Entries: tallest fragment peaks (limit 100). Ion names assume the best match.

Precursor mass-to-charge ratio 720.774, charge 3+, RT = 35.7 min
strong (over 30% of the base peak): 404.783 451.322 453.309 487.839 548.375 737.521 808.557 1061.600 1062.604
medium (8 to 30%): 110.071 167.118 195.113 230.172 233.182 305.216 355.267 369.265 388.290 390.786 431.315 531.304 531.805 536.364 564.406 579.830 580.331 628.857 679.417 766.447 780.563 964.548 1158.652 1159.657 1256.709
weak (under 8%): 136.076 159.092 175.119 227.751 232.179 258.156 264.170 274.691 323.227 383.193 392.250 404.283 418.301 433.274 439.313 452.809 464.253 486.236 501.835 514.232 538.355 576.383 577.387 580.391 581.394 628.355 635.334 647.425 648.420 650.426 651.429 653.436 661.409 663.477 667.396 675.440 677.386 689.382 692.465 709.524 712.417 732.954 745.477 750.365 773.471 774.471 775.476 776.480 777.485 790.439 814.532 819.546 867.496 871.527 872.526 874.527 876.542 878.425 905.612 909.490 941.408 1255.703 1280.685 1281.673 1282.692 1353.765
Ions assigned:
167.12	int. PP-CO
195.11	int. PP
274.69	y2^2
305.22	whole tag
369.27	b1^2
383.19	int. PPTS
404.78	b2^2
451.32	y1
453.31	b3^2
501.84	b4^2
514.23	int. PPTSM
531.30	y7^2
548.38	y2
579.83	y8^2
628.36	y9^2
661.41	y3-H2O
679.42	y3
709.52	a1
737.52	b1
766.45	y4
780.56	a2
808.56	b2
867.50	y5
905.61	b3
964.55	y6
1061.60	y7
1062.60	y7 isotope
1158.65	y8
1159.66	y8 isotope
1255.70	y9
Suggested sequence: [TMTpro]-K[TMTpro]APPPPPTSMPK[TMTpro]
Match confidence: firm, 99%
Chemical formula: C81[13C]21H169N17[15N]6O24S
Share of listed intensity explained: 56%
Backbone bonds with an ion: 11 of 11
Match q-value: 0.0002
Source protein: Protein transport protein Sec16A (SEC16A, O15027)
Location: 2151-2162
Species: Homo sapiens
Precursor neutral mass: 2159.300 Da
Stretches of unproven order: none
Looks chimeric with: [TMTpro]-SNEDQSM[Oxidation]GNWQIK[TMTpro]/3 at m/z 721.03, with y2 564.41, b3 635.33, y3 692.47, b4 750.37, b5 878.43

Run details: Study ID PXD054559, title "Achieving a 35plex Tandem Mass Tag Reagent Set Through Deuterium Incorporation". The sample derives from Homo sapiens. Conditions of this sample: material: cells. The protease here was trypsin. Ion dissociation was performed by HCD.